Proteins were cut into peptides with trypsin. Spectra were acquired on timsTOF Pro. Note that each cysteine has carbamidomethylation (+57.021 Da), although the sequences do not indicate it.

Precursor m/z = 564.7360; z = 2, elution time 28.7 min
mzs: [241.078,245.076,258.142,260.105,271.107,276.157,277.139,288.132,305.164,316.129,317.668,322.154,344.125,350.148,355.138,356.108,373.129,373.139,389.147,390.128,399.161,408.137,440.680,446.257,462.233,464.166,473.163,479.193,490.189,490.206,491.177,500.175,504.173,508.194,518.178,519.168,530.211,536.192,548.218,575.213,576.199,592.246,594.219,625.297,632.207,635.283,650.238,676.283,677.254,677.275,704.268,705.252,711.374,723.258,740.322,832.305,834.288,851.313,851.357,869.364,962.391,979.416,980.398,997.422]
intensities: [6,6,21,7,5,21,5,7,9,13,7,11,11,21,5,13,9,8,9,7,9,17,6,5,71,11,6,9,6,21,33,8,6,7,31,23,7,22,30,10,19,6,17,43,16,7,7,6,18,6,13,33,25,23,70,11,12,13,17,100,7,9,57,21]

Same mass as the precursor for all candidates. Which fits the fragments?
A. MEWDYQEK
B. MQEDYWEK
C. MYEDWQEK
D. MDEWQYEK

Answer B: MQEDYWEK. Compare the matched b and y ions: 2 for A, 9 for B, 2 for C and 2 for D.

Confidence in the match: 99%
Fragment matches:
| m/z | ion |
|---|---|
| 245.076 | internal-ED |
| 258.142 | y2-H2O |
| 260.105 | b2 |
| 276.157 | y2 |
| 288.132 | internal-WE-CO |
| 316.129 | internal-WE |
| 322.154 | internal-YW-CO |
| 350.148 | internal-YW |
| 389.147 | b3 |
| 390.128 | internal-EDY-H2O |
| 408.137 | internal-EDY |
| 462.233 | y3 |
| 479.193 | internal-YWE |
| 490.206 | y7-H2O++ |
| 504.173 | b4 |
| 594.219 | internal-EDYW |
| 625.297 | y4 |
| 740.322 | y5 |
| 851.357 | y6-H2O |
| 869.364 | y6 |
| 979.416 | y7-H2O |
| 980.398 | y7-NH3 |
| 997.422 | y7 |